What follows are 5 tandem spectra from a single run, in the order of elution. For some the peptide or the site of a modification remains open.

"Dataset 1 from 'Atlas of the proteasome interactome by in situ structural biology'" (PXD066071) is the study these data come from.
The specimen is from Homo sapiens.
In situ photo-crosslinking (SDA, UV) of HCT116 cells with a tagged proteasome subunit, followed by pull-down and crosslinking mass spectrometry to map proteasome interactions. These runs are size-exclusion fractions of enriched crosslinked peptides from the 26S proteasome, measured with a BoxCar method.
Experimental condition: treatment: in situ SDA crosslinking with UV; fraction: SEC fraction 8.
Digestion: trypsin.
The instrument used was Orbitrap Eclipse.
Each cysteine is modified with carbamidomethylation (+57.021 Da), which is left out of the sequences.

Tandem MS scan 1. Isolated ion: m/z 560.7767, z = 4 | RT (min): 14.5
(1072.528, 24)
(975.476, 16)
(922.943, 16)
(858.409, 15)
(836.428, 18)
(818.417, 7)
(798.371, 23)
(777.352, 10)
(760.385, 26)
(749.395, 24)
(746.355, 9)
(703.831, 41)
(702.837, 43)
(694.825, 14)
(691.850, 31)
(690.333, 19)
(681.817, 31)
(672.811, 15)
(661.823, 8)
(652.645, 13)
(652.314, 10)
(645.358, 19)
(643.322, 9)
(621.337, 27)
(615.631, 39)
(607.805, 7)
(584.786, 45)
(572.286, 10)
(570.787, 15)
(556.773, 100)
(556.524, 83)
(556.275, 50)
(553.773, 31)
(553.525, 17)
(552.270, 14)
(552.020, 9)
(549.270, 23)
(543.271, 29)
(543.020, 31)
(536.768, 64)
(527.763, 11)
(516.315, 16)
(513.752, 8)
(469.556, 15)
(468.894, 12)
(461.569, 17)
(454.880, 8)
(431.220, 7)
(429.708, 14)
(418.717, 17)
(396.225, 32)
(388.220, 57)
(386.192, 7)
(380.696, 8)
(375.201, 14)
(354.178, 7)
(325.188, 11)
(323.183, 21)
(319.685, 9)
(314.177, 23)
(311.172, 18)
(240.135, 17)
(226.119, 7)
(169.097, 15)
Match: no reliable match

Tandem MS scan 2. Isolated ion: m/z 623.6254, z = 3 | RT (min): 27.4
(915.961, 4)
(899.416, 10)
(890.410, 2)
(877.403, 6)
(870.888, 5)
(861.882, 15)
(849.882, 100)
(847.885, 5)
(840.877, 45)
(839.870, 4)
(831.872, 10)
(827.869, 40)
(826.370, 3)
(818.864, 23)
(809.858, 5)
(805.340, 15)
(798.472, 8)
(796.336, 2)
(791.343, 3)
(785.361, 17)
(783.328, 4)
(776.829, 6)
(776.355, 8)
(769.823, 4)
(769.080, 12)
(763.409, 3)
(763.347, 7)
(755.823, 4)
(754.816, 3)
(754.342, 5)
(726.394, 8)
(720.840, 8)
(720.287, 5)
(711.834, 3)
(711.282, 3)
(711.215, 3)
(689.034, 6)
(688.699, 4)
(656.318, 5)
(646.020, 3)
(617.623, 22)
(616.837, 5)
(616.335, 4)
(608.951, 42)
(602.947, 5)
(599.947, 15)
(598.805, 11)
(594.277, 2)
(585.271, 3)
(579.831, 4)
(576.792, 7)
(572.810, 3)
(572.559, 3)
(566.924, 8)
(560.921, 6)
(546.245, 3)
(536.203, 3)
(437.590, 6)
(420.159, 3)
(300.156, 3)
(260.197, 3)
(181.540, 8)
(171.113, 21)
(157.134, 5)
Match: AVEEEDKMTPEQLAIK + a calcium ion in place of two protons (+37.947 Da) (site open), probability 0.90
Fragment matches:
| m/z | ion |
|---|---|
| 171.113 | b2 |
| 260.197 | y2 |
| 300.156 | b3 |
| 420.159 | b7^2 |
| 536.203 | b9^2 |
| 566.924 | y14^3 |
| 579.831 | y10^2 |
| 599.947 | y15^3 |
| 617.623 | precursor-H2O^3 |
| 656.318 | y11^2 |
| 711.215 | b6 |
| 711.834 | y12-H2O^2 |
| 720.840 | y12^2 |
| 769.823 | b13^2 |
| 776.355 | y13-H2O^2 |
| 785.361 | y13^2 |
| 796.336 | b14-H2O^2 |
| 798.472 | y7 |
| 805.340 | b14^2 |
| 840.877 | y14-H2O^2 |
| 849.882 | y14^2 |
| 861.882 | b15^2 |
| 890.410 | y15-H2O^2 |
| 899.416 | y15^2 |

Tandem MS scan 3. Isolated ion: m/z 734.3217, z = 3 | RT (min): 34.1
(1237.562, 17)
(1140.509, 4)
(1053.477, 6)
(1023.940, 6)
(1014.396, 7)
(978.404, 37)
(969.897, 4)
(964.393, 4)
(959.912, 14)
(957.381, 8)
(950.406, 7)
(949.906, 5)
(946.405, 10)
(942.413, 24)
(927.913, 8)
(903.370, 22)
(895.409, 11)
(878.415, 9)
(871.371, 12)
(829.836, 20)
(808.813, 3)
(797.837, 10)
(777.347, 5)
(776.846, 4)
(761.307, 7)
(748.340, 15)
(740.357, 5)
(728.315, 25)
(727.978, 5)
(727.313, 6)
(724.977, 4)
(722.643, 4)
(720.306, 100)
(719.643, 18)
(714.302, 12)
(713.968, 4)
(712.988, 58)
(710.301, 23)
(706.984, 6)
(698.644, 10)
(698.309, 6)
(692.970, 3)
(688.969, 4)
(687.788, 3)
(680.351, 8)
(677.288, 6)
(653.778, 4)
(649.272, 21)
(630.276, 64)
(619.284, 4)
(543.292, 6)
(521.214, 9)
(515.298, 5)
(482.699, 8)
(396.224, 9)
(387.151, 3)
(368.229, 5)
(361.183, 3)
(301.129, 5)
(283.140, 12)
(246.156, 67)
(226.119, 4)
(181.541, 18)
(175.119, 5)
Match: GPQLFHM[Oxidation]DPSGTFVQCDAR + a sodium ion in place of a proton (+21.982 Da) (site open), probability 0.90
Fragment matches:
| m/z | ion |
|---|---|
| 175.119 | y1 |
| 226.119 | int. PQ |
| 246.156 | y2 |
| 283.140 | b3 |
| 361.183 | y3 |
| 368.229 | a4 |
| 396.224 | b4 |
| 482.699 | b8^2 |
| 515.298 | a5 |
| 521.214 | y4 |
| 543.292 | b5 |
| 619.284 | y11^2 |
| 649.272 | y5 |
| 653.778 | b12^2 |
| 680.351 | b6 |
| 687.788 | y12^2 |
| 712.988 | precursor-CH4SO^3 |
| 727.313 | b13^2 |
| 728.315 | precursor-H2O^3 |
| 748.340 | y6 |
| 761.307 | y13^2 |
| 776.846 | b14^2 |
| 777.347 | b14^2 13C |
| 797.837 | y14-CH4SO^2 |
| 829.836 | y14^2 |
| 871.371 | y15-CH4SO^2 |
| 895.409 | y7 |
| 903.370 | y15^2 |
| 927.913 | y16-CH4SO^2 |
| 959.912 | y16^2 |
| 964.393 | b8 |
| 969.897 | b17-NH3^2 |
| 978.404 | b17^2 |
| 1023.940 | y17^2 |
| 1053.477 | y9 |
| 1140.509 | y10 |
| 1237.562 | y11 |

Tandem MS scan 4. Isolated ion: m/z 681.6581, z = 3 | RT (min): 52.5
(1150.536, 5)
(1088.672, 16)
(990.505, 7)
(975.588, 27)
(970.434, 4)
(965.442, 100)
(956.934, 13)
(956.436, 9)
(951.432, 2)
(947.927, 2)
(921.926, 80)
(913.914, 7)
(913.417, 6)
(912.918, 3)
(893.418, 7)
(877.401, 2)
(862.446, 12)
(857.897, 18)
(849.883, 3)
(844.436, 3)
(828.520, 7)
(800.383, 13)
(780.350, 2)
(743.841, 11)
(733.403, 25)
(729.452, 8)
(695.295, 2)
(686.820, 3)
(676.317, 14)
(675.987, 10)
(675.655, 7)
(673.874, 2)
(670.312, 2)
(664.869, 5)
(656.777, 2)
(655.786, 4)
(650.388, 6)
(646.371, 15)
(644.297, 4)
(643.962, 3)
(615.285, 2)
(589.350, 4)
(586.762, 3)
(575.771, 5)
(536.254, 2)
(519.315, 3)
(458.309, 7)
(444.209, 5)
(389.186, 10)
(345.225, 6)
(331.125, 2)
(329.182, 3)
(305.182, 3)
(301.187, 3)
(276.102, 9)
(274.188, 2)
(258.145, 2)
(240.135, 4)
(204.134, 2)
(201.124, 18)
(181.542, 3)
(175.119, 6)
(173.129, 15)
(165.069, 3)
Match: no reliable match

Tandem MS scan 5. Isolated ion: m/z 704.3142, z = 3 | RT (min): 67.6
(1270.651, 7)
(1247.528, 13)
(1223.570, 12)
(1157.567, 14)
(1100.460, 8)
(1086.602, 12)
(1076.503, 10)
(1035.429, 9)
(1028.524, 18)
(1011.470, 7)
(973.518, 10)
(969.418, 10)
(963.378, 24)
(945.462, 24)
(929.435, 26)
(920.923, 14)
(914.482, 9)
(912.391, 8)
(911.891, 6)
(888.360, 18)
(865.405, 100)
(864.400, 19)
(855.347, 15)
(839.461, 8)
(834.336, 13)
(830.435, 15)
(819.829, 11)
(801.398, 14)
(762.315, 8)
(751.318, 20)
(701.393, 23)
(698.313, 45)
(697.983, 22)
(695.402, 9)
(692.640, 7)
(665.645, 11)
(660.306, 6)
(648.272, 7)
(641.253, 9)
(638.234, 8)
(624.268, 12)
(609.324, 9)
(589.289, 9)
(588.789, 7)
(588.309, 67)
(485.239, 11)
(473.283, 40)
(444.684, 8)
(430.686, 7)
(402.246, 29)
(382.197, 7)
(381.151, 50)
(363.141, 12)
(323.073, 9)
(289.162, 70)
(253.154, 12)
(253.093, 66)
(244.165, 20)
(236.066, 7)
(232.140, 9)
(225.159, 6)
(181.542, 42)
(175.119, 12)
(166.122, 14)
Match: DHQPCIIFMDEIDAIGGR, carrying an aluminium ion in place of three protons (+23.958 Da) at an undetermined site, probability 0.90
Fragment matches:
| m/z | ion |
|---|---|
| 175.119 | y1 |
| 232.140 | y2 |
| 253.093 | b2 |
| 289.162 | y3 |
| 363.141 | b3-H2O |
| 381.151 | b3 |
| 402.246 | y4 |
| 473.283 | y5 |
| 588.309 | y6 |
| 624.268 | y11^2 |
| 638.234 | b5 |
| 641.253 | b10^2 |
| 698.313 | precursor-H2O^3 |
| 701.393 | y7 |
| 751.318 | b6 |
| 762.315 | b12^2 |
| 819.829 | b13^2 |
| 830.435 | y8 |
| 855.347 | b14^2 |
| 864.400 | b7 |
| 911.891 | b15^2 |
| 912.391 | b15^2 13C |
| 920.923 | y16-H2O^2 |
| 969.418 | y9 |
| 1011.470 | b8 |
| 1100.460 | y10 |
| 1247.528 | y11 |